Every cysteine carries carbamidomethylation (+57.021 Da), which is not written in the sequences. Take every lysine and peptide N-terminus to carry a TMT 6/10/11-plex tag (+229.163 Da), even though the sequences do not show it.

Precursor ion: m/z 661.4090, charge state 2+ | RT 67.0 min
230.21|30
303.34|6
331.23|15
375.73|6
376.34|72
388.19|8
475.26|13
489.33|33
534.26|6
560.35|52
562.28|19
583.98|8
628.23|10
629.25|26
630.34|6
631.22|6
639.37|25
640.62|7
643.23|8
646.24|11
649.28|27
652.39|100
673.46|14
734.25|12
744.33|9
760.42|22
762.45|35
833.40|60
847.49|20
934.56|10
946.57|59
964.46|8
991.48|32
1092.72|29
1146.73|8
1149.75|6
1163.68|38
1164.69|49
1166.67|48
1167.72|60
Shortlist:
1. TGSSSIAIK [99%]
Modified residues: only the fixed ones
Formula: C52[13C]8H106N12[15N]2O18
Monoisotopic mass: 1320.8019 Da
Intensity explained: 61%
Protein match: Histone H1/5 (PAPYR_8707, A0ABQ8UA44)
Protein's organism: Paratrimastix pyriformis
Neutral mass: 1320.803 Da
Order not shown by the fragments: none
Peak assignments:
a1	303.34
b1	331.23
y1	376.34
b2	388.19
b3	475.26
y2	489.33
a4	534.26
y3	560.35
b4	562.28
b5-H2O	631.22
b5	649.28
p-H2O^2+	652.39
y4	673.46
b6-H2O	744.33
y5	760.42
b6	762.45
b7	833.40
y6	847.49
y7	934.56
b8	946.57
y8	991.48

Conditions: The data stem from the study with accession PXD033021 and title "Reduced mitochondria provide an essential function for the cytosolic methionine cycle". Organism: Paratrimastix pyriformis. The sample: material: cells; tmt channels: differential centrifugation subcellular fractions (LOPIT). Digestion protease: trypsin. The peptide ions were fragmented by CID; the mass spectrometer was Orbitrap Fusion. Low-resolution MS/MS; allow 0.5 m/z on fragment masses.